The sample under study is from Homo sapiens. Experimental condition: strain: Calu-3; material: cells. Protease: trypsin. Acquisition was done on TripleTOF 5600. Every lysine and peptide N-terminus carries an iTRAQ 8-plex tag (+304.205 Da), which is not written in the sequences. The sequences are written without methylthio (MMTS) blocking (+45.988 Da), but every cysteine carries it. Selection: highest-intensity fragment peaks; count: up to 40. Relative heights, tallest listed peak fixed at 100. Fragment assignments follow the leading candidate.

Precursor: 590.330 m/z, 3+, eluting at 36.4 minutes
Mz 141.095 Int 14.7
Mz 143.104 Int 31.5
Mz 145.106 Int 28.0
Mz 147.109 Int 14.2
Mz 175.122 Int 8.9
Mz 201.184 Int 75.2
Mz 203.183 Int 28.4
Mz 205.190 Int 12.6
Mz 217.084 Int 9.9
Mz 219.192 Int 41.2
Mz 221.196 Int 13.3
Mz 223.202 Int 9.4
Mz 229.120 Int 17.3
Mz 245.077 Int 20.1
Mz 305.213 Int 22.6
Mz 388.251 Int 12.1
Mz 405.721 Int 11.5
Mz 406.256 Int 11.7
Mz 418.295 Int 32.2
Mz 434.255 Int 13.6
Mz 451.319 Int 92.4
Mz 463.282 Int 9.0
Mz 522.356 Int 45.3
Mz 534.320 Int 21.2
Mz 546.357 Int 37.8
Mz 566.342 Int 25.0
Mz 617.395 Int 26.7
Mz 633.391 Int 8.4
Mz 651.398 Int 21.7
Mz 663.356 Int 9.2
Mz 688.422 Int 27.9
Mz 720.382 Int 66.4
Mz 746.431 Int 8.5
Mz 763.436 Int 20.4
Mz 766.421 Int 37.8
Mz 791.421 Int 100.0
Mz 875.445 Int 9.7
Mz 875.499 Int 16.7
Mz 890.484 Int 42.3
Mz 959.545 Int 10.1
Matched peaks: y1 +K 451.32, y2 +A 522.36, y3 +E 651.40, y4 +D 766.42, b1 +T 406.26, b2 +G 463.28, b3 +A 534.32, b4 +E 663.36, b5 +G 720.38, b6 +A 791.42, b7 +V 890.48, y3-H2O 633.39, DE-CO internal 217.08, LD internal 229.12, DE internal 245.08, cleaved tag 305.21
Likeliest peptide: TGAEGAVLDEAK
Confidence: good
Modifications: only the fixed ones
Molecular formula: C62[13C]14H129N19[15N]2O26
Share of listed intensity explained: 50%
Cleavages seen: 11 of 11
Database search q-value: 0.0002
Neutral mass: 1767.968 Da
Residues whose order the peaks leave open: none